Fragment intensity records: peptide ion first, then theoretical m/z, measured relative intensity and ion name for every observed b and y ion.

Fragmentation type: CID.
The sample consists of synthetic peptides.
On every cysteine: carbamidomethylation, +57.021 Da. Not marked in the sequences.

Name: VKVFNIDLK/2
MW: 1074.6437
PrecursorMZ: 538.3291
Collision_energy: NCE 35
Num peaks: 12
228.17 21 b2
260.20 52 y2
327.24 13 b3
375.22 4 y3
474.31 3 b4
488.31 20 y4
602.35 8 y5
701.43 3 b6
749.42 39 y6
816.46 80 b7
848.49 100 y7
929.55 6 b8

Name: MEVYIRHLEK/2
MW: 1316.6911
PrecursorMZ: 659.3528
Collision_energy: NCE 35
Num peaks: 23
261.09 31 b2
276.16 11 y2
360.16 19 b3
389.24 7 y3
398.25 2 y6++
465.24 11 b7++
479.78 12 y7++
521.78 15 b8++
523.22 9 b4
526.30 15 y4
529.31 91 y8++
586.30 100 b9++
593.83 14 y9++
636.31 14 b5
682.40 35 y5
792.41 26 b6
795.48 35 y6
929.47 28 b7
958.55 37 y7
1042.55 41 b8
1057.62 29 y8
1171.59 31 b9
1186.66 2 y9

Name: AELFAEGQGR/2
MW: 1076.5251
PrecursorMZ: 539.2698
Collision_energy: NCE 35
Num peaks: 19
175.12 2 y1
201.09 34 b2
232.14 18 y2
314.17 47 b3
360.20 13 y3
382.69 2 y7++
417.22 88 y4
439.23 81 y8++
461.24 46 b4
503.75 5 y9++
532.28 19 b5
546.26 48 y5
617.30 100 y6
661.32 47 b6
718.34 7 b7
764.37 86 y7
846.40 17 b8
877.45 41 y8
903.42 4 b9

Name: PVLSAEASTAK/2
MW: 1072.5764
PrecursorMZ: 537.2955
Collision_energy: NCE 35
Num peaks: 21
197.13 22 b2
218.15 4 y2
310.21 12 b3
319.20 2 y3
382.69 2 y8++
397.24 6 b4
406.23 5 y4
439.23 3 y9++
468.28 5 b5
477.27 9 y5
488.77 18 y10++
597.32 5 b6
606.31 15 y6
668.36 5 b7
677.35 17 y7
755.39 1 b8
764.38 47 y8
856.44 5 b9
877.46 100 y9
927.48 10 b10
976.53 6 y10

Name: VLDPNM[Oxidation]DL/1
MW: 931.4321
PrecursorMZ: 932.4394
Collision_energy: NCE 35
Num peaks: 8
394.16 5 y3
508.21 7 y4
539.28 2 b5
605.26 100 y5
686.32 13 b6
720.29 58 y6
801.34 21 b7
833.37 2 y7

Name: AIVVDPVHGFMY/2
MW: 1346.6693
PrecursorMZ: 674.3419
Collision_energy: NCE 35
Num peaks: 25
284.20 31 b3
313.12 33 y2
383.27 15 b4
425.70 2 y7++
460.19 1 y3
483.21 3 y8++
498.29 21 b5
517.21 4 y4
518.28 19 b10++
532.75 7 y9++
582.28 49 y10++
583.80 99 b11++
595.34 5 b6
638.82 6 y11++
654.27 9 y5
694.41 5 b7
753.34 3 y6
831.47 9 b8
850.39 52 y7
888.49 3 b9
965.42 76 y8
1035.56 100 b10
1064.49 58 y9
1163.56 41 y10
1166.60 65 b11

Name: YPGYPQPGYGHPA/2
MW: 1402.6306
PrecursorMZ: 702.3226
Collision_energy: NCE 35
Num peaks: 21
261.12 3 b2
318.14 16 b3
381.19 2 y4
462.22 6 y9++
481.21 25 b4
543.75 4 y10++
544.25 3 y5
572.26 3 y11++
578.26 2 b5
601.27 2 y6
609.27 34 b11++
620.79 25 y12++
657.80 7 b12++
706.32 2 b6
826.38 2 y8
923.44 100 y9
1023.46 5 b9
1080.48 5 b10
1086.50 2 y10
1143.52 7 y11
1217.54 30 b11

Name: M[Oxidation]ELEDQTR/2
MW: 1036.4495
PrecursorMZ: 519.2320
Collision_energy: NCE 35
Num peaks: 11
175.12 5 y1
276.17 14 y2
277.09 36 b2
390.17 64 b3
404.23 36 y3
634.24 10 b5
648.29 100 y5
761.38 92 y6
762.30 29 b6
863.35 5 b7
890.42 9 y7